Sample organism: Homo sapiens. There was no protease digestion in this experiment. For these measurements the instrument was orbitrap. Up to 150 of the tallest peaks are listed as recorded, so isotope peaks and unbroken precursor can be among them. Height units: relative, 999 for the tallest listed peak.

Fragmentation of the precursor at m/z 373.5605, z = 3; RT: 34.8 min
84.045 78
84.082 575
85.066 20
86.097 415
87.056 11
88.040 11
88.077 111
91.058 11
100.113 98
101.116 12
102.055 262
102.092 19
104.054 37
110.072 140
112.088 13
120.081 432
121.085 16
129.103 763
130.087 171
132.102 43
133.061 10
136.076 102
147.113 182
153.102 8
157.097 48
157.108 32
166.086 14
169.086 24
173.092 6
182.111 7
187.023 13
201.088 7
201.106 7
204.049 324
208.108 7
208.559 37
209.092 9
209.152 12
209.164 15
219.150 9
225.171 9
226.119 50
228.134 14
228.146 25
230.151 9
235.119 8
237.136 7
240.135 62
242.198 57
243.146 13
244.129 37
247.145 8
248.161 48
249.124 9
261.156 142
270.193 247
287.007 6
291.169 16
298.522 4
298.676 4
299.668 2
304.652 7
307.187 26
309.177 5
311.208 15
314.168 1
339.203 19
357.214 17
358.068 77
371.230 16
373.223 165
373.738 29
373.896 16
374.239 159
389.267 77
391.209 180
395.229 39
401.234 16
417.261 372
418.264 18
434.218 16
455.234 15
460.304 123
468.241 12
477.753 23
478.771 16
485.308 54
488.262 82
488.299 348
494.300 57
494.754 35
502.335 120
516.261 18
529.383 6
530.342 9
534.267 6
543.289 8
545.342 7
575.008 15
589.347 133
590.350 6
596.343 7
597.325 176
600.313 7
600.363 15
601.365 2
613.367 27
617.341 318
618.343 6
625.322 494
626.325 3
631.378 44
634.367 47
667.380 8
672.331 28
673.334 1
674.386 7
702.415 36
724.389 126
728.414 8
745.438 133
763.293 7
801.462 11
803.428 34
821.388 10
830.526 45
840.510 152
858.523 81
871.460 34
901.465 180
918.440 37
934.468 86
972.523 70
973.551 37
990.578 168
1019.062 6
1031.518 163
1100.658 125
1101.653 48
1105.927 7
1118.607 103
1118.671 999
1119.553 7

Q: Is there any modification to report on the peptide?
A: No, nothing to report.

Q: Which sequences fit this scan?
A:
1. RLFAEKINK - 99%

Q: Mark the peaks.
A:
147.113  y1
261.156  y2
502.335  y4
631.378  y5
702.415  y6
270.193  b2
417.261  b3
488.299  b4
617.341  b5
309.177  b5++
745.438  b6
858.523  b7
129.103  y1-H2O
130.087  y1-NH3
243.146  y2-H2O
244.129  y2-NH3
357.214  y3-NH3
485.308  y4-NH3
613.367  y5-H2O
307.187  y5-H2O++
600.313  b5-NH3
728.414  b6-NH3
840.510  b7-H2O
242.198  a2
389.267  a3
460.304  a4
589.347  a5
830.526  a7
1118.671  precursor
371.230  int(EKI)
84.045  E-H2O immonium
84.082  K-NH3 immonium
86.097  L/I immonium
87.056  N immonium
102.055  E immonium
112.088  R-NH3 immonium
120.081  F immonium
121.085  F immonium M+1
418.264  b3 M+1
590.350  a5 M+1
618.343  b5 M+1
Probably mixed in: RAYPHVFTK (3+), giving b2 228.146, y2 248.161, b3 391.209, y3 395.229, b4 488.262, y4 494.300, b5 625.322, b6 724.389, b7 871.460